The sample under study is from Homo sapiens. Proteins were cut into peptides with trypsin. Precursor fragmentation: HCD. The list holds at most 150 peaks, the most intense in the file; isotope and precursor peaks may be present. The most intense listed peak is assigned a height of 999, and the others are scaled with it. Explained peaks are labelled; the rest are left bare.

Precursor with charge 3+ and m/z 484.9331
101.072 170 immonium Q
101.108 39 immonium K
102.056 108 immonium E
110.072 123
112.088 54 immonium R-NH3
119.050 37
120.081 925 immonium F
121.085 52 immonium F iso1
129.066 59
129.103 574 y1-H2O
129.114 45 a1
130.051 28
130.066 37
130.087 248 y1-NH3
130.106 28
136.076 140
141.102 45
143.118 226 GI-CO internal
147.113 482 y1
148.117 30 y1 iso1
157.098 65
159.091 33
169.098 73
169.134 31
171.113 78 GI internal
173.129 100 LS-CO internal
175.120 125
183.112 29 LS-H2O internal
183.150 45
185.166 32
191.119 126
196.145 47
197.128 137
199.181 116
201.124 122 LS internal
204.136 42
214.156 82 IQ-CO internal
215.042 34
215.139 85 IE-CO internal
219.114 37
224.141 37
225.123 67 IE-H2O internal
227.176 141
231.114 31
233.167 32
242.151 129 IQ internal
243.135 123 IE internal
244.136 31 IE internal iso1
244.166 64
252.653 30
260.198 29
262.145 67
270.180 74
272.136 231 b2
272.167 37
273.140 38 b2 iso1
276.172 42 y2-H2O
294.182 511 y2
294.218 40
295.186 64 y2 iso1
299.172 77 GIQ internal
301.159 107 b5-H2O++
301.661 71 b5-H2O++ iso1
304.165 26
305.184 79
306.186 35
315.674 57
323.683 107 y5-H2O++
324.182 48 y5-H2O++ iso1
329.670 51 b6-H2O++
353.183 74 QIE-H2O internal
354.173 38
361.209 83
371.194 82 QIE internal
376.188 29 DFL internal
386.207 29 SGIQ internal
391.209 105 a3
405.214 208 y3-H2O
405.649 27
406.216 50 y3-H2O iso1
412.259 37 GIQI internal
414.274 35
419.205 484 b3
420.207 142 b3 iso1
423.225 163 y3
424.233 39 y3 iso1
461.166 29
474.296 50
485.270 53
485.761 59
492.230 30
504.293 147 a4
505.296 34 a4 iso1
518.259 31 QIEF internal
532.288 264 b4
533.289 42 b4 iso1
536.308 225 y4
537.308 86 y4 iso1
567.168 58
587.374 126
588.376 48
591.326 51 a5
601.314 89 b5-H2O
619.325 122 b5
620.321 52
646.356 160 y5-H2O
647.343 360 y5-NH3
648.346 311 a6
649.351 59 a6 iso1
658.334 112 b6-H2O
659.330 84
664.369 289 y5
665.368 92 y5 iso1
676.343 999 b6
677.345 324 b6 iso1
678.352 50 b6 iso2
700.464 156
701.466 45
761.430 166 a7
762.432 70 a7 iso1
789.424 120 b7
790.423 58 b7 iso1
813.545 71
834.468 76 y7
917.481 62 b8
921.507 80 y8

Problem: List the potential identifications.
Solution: RDFLSGIQIEFK [0.99]

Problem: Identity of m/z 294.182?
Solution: What appears at m/z 294.182 is y2, namely the last 2 residues (FK), charge 1+.

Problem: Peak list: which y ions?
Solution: y1, y2, y3, y4, y5, y7 and y8.

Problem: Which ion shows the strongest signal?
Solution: The ion b6 accounts for m/z 676.343: the first 6 residues (RDFLSG), charge 1+.